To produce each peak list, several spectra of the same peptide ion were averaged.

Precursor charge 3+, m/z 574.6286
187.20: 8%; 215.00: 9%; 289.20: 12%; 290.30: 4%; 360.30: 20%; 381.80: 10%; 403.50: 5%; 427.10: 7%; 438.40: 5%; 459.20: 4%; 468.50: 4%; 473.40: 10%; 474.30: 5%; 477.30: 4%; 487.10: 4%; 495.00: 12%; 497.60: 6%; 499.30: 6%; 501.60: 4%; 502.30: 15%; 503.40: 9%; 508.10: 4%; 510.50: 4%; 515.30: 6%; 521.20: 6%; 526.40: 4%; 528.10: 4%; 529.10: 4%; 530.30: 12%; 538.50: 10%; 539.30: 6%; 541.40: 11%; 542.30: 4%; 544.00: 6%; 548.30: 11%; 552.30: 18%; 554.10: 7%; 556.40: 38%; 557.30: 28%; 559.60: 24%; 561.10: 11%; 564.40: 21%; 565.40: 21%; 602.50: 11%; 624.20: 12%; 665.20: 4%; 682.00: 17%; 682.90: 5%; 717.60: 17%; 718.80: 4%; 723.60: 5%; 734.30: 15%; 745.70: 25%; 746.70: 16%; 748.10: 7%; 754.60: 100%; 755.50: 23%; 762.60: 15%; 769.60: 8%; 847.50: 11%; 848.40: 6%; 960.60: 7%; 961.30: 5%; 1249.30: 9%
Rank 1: TLPVC[Carbamidomethyl]YLIC[Carbamidomethyl]ELANR, probability 99%
Elemental formula: C75H124N20O22S2 | Calculated monoisotopic mass: 1720.8640 Da | Explained intensity: 40% | Bonds covered: 8 of 13 | Protein match: Uncharacterized protein C18E5.01 (SPBC18E5.01, O59681) | Stretches of unproven order: T1-L2, P3-Y6, N13-R14
Explained peaks:
754.60  y12^2+
360.30  y3
717.60  b12^2+
682.00  b11^2+
734.30  b6
762.60  y6
289.20  y2
495.00  y8^2+
561.10  b9^2+
847.50  b7
602.50  y5
473.40  y4
381.80  y6^2+
215.00  b2
187.20  a2
960.60  b8
848.40  b7 13C
438.40  y7^2+

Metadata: The sample material stems from Schizosaccharomyces pombe. The technique used to fragment the peptides was CID. Fragment m/z values are accurate only to about 0.5.